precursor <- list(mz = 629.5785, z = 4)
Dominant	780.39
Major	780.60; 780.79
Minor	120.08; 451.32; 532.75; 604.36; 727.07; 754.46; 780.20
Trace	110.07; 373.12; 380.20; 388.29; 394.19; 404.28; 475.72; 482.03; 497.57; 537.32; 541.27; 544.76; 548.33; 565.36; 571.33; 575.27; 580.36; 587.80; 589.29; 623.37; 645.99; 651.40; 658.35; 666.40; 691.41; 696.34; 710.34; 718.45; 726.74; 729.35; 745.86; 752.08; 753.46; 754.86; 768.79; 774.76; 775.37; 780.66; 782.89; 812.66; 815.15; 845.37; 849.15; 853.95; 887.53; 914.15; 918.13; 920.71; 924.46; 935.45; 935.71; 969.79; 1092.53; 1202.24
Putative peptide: [TMTpro]-C[Carbamidomethyl]NAHYNLQNAFNLAEK[TMTpro], very strong
PTMs: a TMTpro tag on the N-terminus, carbamidomethylation on C1 and a TMTpro tag on K16; Chemical formula: C98[13C]14H173N27[15N]4O32S; Calculated mass: 2514.2935 Da; From protein: Spectrin beta chain, non-erythrocytic 2 (SPTBN2, O15020); Order taken from the database: C1-H4, Q8-N9, F11-L13
Assignments: 451.32 [y1] | 580.36 [y2] | 651.40 [y3] | 394.19 [b4(2+)] | 475.72 [b5(2+)] | 532.75 [b6(2+)] | 589.29 [b7(2+)] | 710.34 [b9(2+)] | 745.86 [b10(2+)] | 110.07 [imm(H)] | 120.08 [imm(F)]

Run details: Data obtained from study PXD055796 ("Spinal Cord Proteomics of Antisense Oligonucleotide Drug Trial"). Species sampled: Homo sapiens. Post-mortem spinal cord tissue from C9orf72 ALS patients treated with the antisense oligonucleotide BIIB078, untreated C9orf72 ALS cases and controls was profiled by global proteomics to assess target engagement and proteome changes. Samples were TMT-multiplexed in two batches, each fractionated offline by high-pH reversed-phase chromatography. Sample conditions: run type: fraction series; material: spinal cord tissue; extract: high-pH reversed-phase peptide fraction; fraction: 06. The proteins underwent trypsin digestion. Fragmentation was carried out by HCD, with Orbitrap Astral as the instrument.